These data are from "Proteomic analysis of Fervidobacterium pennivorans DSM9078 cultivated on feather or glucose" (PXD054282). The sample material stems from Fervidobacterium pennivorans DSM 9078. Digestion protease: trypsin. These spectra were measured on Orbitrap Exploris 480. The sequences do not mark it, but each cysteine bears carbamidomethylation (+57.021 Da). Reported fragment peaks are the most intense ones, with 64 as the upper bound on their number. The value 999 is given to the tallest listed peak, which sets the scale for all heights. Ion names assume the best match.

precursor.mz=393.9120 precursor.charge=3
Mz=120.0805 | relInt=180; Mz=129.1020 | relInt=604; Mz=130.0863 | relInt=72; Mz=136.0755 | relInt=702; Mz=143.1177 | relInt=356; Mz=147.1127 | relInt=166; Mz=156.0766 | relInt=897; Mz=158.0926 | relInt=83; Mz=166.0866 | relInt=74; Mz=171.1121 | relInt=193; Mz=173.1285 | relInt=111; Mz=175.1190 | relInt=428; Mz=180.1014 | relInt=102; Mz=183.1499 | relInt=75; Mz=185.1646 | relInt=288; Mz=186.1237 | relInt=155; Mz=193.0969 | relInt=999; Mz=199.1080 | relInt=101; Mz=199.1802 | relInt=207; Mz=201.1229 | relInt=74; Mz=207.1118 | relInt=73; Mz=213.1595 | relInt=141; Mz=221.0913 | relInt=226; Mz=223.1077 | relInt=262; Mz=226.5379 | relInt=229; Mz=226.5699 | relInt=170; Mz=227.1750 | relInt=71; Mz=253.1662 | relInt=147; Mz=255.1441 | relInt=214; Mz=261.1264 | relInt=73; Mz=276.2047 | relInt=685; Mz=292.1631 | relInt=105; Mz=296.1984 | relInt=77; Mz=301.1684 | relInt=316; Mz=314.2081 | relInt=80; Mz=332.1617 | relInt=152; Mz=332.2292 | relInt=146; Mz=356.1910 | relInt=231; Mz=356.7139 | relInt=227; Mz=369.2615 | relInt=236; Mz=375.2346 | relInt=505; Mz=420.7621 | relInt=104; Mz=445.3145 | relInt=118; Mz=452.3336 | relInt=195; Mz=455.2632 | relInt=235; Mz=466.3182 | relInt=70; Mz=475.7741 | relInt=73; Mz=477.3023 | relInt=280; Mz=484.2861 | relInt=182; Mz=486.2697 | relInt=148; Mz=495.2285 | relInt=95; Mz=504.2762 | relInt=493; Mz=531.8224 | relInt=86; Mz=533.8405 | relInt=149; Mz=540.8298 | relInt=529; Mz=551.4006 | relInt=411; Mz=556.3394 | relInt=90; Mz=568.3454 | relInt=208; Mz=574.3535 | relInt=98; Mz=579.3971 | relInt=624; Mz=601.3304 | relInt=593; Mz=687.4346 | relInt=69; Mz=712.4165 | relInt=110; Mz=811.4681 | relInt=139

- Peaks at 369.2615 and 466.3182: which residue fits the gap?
  Subtraction gives 97.0567, which matches the residue mass of proline (P) (97.0528).

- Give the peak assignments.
  - y1 +R, 175.1190
- y3 +SL, 375.2346
- y4 +E, 504.2762
- y5 +P, 601.3304
- y5^2+, 301.1684
- y7 +PL, 811.4681
- y8^2+ +R, 484.2861
- y9^2+ +L, 540.8298
- b2 +VL, 213.1595
- b3 +R, 369.2615
- b4 +P, 466.3182
- b5 +L, 579.3971
- y1-NH3, 158.0926
- y4-H2O, 486.2697
- y5-H2O^2+, 292.1631
- y8-NH3^2+, 475.7741
- y9-H2O^2+, 531.8224
- a2, 185.1646
- a5, 551.4006

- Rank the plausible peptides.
    VLRPLPESLR (high, 99%)
Likely interfering peptide: IM(+15.99)AYIEIGKK/3 at m/z 394.56, with y1 147.1127, b2 261.1264, b3 332.1617, y3 332.2292, y4 445.3145, b4 495.2285, y5 574.3535, y6 687.4346